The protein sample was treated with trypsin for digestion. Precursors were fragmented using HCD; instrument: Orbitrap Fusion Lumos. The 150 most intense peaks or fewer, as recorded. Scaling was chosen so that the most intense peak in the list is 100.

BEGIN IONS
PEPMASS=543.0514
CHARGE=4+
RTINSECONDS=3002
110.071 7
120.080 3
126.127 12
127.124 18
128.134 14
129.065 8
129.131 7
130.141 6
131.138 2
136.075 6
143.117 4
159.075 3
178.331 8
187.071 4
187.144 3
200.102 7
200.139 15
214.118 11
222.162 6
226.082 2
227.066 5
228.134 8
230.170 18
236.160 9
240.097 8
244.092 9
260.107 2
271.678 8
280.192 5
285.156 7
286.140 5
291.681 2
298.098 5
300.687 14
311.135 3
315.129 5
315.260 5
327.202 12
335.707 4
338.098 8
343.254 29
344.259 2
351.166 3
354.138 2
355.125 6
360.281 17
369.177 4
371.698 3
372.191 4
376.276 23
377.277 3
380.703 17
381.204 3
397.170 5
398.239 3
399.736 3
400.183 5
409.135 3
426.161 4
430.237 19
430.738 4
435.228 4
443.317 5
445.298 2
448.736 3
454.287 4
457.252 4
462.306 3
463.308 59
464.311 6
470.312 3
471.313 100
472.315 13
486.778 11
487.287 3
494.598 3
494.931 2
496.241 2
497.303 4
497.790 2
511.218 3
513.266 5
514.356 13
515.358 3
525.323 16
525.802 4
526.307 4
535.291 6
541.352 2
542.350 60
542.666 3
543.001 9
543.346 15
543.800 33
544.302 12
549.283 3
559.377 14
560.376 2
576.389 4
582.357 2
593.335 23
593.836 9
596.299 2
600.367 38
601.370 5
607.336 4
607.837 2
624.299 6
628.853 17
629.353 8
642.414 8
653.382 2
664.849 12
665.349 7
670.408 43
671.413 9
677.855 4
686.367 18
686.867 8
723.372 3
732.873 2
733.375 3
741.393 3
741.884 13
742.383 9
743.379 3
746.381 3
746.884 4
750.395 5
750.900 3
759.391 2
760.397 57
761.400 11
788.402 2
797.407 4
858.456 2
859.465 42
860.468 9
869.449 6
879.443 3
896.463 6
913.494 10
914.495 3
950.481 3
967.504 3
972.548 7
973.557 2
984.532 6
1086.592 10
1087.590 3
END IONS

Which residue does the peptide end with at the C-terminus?
Lysine, i.e. K.

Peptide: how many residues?
The peptide has 15 residues.

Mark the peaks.
376.28 = y(1) | 463.31 = y(2) | 600.37 = y(3) | 300.69 = y(3)^2 | 760.40 = y(4) | 380.70 = y(4)^2 | 859.47 = y(5) | 430.24 = y(5)^2 | 972.55 = y(6) | 486.78 = y(6)^2 | 1086.59 = y(7) | 593.34 = y(8)^2 | 628.85 = y(9)^2 | 686.37 = y(10)^2 | 750.40 = y(11)^2 | 343.25 = b(1) | 471.31 = b(2) | 670.41 = b(4) | 913.49 = b(6) | 984.53 = b(7) | 445.30 = y(2)-H2O | 582.36 = y(3)-H2O | 291.68 = y(3)-H2O^2 | 742.38 = y(4)-H2O | 371.70 = y(4)-H2O^2 | 372.19 = y(4)-NH3^2 | 535.29 = y(7)-NH3^2 | 677.86 = y(10)-NH3^2 | 741.39 = y(11)-H2O^2 | 741.88 = y(11)-NH3^2 | 454.29 = b(2)-NH3 | 525.32 = b(3)-NH3 | 653.38 = b(4)-NH3 | 896.46 = b(6)-NH3 | 967.50 = b(7)-NH3 | 315.26 = a(1) | 443.32 = a(2) | 514.36 = a(3) | 642.41 = a(4) | 159.08 = internal-DA-CO | 187.07 = internal-DA | 200.10 = internal-QA | 200.14 = internal-NI-CO | 214.12 = internal-VN | 228.13 = internal-NI | 244.09 = internal-QD | 260.11 = internal-VC[Carbamidomethyl] | 285.16 = internal-AVN | 286.14 = internal-DAV | 298.10 = internal-C[Carbamidomethyl]H | 315.13 = internal-QDA | 327.20 = internal-VNI | 398.24 = internal-AVNI | 400.18 = internal-DAVN | 110.07 = immonium H | 230.17 = intact tag | 126.13 = reporter | 127.12 = reporter | 128.13 = reporter | 129.13 = reporter | 130.14 = reporter | 131.14 = reporter | 344.26 = b(1)+i | 377.28 = y(1)+i | 381.20 = y(4)^2+i | 430.74 = y(5)^2+i | 464.31 = y(2)+i | 472.32 = b(2)+i | 515.36 = a(3)+i | 593.84 = y(8)^2+i | 601.37 = y(3)+i | 629.35 = y(9)^2+i | 671.41 = b(4)+i | 686.87 = y(10)^2+i | 743.38 = y(4)-H2O+i | 750.90 = y(11)^2+i | 761.40 = y(4)+i | 860.47 = y(5)+i | 914.50 = b(6)+i | 973.56 = y(6)+i | 1087.59 = y(7)+i

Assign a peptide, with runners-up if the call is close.
[TMT6plex]-LQAQQDAVNIVC[Carbamidomethyl]HSK[TMT6plex] [99%]

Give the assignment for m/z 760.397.
The ion y(4) gives the peak at m/z 760.397; it corresponds to the last 4 residues (CHSK), charge 1+.

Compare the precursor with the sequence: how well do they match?
From the calculated m/z, 543.0517, an error of -0.6 ppm follows.

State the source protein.
26S proteasome non-ATPase regulatory subunit 4 (PSMD4, P55036), residues 26 to 40.